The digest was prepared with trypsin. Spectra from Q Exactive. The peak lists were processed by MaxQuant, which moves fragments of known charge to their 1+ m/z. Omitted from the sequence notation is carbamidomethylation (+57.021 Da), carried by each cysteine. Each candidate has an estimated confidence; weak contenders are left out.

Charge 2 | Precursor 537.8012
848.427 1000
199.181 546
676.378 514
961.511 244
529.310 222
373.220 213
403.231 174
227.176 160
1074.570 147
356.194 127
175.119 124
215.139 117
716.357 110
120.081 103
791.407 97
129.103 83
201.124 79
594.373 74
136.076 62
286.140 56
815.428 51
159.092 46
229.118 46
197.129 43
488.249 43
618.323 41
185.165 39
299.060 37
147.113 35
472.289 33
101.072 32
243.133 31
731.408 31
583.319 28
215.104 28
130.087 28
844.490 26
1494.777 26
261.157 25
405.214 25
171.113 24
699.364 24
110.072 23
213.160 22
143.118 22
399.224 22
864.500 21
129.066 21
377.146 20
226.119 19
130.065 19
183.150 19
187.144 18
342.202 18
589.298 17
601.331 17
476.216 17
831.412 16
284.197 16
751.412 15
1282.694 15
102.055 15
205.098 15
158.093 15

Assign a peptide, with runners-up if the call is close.
ILGDFGVPTR
Assignment confidence: 99%
Alternatives: none found

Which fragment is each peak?
120.081: immonium F
143.118: int(LG-CO)
158.093: y1-NH3
171.113: int(LG)
175.119: y1
197.129: int(VP)
199.181: a2
205.098: int(FG)
227.176: b2
284.197: b3
286.140: int(LGD)
356.194: y3-NH3
373.220: y3
377.146: int(GDFG)
399.224: b4
472.289: y4
529.310: y5
676.378: y6
791.407: y7
848.427: y8
961.511: y9

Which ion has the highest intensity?
The identity of the m/z 848.427 peak is y8: the last 8 residues (GDFGVPTR), charge 1+.

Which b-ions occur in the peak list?
b2, b3 and b4.

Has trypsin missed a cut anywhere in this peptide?
Missed sites: 0.

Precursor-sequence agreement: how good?
That is an error of +0.8 ppm, since the calculated m/z is 537.8007.